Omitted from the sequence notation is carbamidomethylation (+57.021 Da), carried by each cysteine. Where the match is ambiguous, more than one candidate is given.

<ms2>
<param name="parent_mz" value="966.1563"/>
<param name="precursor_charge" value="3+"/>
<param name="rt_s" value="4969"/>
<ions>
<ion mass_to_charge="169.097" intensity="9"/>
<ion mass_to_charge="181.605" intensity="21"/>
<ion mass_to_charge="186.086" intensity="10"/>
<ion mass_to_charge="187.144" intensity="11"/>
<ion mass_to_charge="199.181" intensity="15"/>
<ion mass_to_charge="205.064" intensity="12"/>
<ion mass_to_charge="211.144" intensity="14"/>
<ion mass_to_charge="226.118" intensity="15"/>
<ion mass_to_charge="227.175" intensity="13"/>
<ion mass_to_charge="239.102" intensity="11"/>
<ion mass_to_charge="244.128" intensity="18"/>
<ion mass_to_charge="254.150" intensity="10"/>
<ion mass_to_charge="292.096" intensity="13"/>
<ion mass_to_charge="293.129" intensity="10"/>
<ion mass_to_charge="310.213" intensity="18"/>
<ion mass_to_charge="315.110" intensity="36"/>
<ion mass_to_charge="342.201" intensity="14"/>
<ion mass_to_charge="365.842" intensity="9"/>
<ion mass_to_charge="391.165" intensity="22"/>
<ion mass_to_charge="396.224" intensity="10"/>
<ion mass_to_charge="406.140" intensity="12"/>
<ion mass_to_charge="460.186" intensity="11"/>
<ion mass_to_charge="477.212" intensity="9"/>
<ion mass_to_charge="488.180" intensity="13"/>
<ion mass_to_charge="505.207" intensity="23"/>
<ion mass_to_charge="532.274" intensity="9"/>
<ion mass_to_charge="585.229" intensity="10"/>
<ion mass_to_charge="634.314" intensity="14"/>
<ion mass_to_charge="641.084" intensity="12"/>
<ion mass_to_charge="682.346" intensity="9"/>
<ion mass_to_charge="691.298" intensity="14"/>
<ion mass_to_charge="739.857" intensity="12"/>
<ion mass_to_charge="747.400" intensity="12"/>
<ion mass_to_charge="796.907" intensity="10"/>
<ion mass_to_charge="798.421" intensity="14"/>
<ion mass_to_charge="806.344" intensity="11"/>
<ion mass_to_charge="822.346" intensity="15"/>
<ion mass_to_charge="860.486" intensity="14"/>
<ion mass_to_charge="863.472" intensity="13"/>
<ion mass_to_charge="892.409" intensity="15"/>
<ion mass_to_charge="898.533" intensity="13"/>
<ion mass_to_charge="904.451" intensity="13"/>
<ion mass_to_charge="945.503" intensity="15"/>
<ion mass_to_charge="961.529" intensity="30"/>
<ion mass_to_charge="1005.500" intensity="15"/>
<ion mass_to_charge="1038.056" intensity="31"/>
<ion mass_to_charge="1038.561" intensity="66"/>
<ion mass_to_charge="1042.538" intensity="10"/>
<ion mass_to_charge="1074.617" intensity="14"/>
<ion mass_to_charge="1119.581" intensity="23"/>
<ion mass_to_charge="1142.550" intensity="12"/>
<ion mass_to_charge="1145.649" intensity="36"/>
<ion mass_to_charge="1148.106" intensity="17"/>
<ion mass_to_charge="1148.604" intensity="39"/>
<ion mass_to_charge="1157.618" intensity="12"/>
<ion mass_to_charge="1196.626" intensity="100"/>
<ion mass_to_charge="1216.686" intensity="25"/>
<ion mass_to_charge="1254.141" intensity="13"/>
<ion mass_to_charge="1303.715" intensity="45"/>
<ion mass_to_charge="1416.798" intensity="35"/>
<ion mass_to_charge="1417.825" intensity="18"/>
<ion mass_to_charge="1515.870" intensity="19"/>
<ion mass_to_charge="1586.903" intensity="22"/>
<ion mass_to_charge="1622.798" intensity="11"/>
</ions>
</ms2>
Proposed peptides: {"VSGM(+15.99)NPGYGATCVAVLSAALTILRESDK": "confident, 99%"}
Modifications: oxidation on M4
Chemical formula: C123H206N34O42S2
Calculated mass: 2895.4470 Da
Mass error: +0.0 ppm
Share of listed intensity explained: 63%
Bonds covered: 17 of 27
Protein match: AT14148p (Sccpdh1, Q9VN86)
Organism: Drosophila melanogaster
Explained peaks: [(1196.626, "y23²⁺"), (1038.561, "y20²⁺ iso1"), (1303.715, "y12"), (1148.604, "y22²⁺ iso1"), (1145.649, "y10"), (1416.798, "y13"), (1038.056, "y20²⁺"), (961.529, "y8"), (1216.686, "y11"), (505.207, "b5"), (1119.581, "y21²⁺"), (1586.903, "y15"), (391.165, "b4"), (1515.870, "y14"), (244.128, "b3"), (1148.106, "y22²⁺"), (822.346, "b8"), (226.118, "b3-H2O"), (199.181, "int. IL-CO"), (634.314, "y5"), (1074.617, "y9"), (860.486, "y7"), (488.180, "b5-NH3"), (292.096, "int. SGM(+15.99)"), (227.175, "int. IL"), (747.400, "y6"), (406.140, "int. SGM(+15.99)N"), (205.064, "int. GM(+15.99)"), (585.229, "b6-NH3"), (477.212, "a5"), (169.097, "b2-H2O")]

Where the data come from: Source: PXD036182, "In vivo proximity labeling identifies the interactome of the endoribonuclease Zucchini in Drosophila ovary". Derived from Drosophila melanogaster. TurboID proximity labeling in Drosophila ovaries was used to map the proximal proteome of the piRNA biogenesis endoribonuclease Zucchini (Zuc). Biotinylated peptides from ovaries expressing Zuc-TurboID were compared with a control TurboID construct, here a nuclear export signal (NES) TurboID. Sample conditions: material: ovary; extract: streptavidin-enriched biotinylated peptides. Proteins were cut into peptides with trypsin. Recorded with HCD fragmentation (instrument: Orbitrap Eclipse).